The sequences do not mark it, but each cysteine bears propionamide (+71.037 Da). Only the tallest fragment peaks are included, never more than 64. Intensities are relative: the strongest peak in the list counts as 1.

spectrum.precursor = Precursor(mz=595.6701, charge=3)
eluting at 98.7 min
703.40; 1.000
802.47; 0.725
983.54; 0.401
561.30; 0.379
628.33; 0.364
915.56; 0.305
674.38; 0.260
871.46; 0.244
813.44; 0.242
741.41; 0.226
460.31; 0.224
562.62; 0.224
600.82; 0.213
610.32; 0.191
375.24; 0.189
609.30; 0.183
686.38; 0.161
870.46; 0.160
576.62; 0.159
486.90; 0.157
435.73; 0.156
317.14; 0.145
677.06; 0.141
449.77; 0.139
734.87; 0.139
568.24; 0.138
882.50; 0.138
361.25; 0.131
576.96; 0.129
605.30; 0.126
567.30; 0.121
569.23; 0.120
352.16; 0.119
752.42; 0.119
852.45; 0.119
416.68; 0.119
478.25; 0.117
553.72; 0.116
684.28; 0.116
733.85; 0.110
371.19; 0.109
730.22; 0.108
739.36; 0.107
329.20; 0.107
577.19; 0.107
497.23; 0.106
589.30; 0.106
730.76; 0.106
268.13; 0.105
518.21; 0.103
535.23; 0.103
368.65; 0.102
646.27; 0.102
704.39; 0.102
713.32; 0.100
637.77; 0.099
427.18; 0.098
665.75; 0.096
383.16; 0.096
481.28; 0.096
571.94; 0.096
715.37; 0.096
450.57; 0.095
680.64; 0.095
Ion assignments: 361.25 is y(3) +TLK | 460.31 is y(4) +V | 703.40 is y(6) +QD | 802.47 is y(7) +V | 915.56 is y(8) +L | 628.33 is b(6) | 741.41 is b(7) +L | 870.46 is b(8) +E | 435.73 is b(8)++ | 983.54 is b(9) +L | 686.38 is y(6)-NH3 | 449.77 is y(8)-NH3++ | 427.18 is b(4)-NH3 | 497.23 is b(5)-H2O | 610.32 is b(6)-H2O | 852.45 is b(8)-H2O | 371.19 is internal GEAL
Top hit: EKGEALLELVQDVTLK - very likely
Modified residues: none | Chemical formula: C79H137N19O27 | Monoisotopic mass: 1783.9931 Da | Matched intensity: 42% | Protein's organism: Homo sapiens | Measured neutral mass: 1783.988 Da

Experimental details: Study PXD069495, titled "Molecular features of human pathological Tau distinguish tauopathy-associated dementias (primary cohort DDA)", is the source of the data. The analysed material came from Homo sapiens. Experimental condition: material: cerebral cortex; clinical group: chronic traumatic encephalopathy; extract: sarkosyl-insoluble fraction. Proteins were subjected to digestion with trypsin. Tandem mass spectra were obtained on timsTOF Pro.